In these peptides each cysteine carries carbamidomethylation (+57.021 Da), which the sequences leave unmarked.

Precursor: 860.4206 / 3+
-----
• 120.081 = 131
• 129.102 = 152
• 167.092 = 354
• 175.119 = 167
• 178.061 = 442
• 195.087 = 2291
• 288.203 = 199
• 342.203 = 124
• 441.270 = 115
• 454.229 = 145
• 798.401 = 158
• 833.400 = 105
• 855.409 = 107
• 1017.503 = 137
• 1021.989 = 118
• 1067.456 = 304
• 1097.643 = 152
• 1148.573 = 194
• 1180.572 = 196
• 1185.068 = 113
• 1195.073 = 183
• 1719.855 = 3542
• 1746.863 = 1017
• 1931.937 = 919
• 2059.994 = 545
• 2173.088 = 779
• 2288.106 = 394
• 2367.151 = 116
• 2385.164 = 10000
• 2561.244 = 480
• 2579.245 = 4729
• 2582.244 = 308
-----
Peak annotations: 175.119 y1 +R, 288.203 y2 +L, 1746.863 y15, 1931.937 y17 +GQ, 2059.994 y18 +Q, 2173.088 y19 +L, 2288.106 y20 +D, 2385.164 y21 +P, 195.087 b2 +GH, 833.400 b8, 1021.989 y18-NH3++, 2367.151 y21-H2O, 167.092 a2, 2579.245 p, 454.229 int PDLQ, 120.081 immonium F
ID: GHPDLQGQPAEEIFESVGDRELR (fairly high, 90%)
Mods: none
Precursor error: -0.5 ppm
Matched intensity: 77%
Cleavages seen: 8 of 22
Source protein: Protein ERGIC-53 (LMAN1, P49257)
Order taken from the database: G1-H2, G7-Q8, P9-E21

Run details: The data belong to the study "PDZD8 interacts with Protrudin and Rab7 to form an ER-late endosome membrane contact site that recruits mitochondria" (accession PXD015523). The sample derives from Homo sapiens. Conditions of this sample: strain: HCT116; material: cells; treatment: DSP crosslinking; extract: immunoprecipitation, on-bead tryptic digest. Protease for the digest: trypsin. The instrument was Q Exactive Plus. Fragment m/z values are singly charged equivalents where a charge could be assigned, and as recorded otherwise.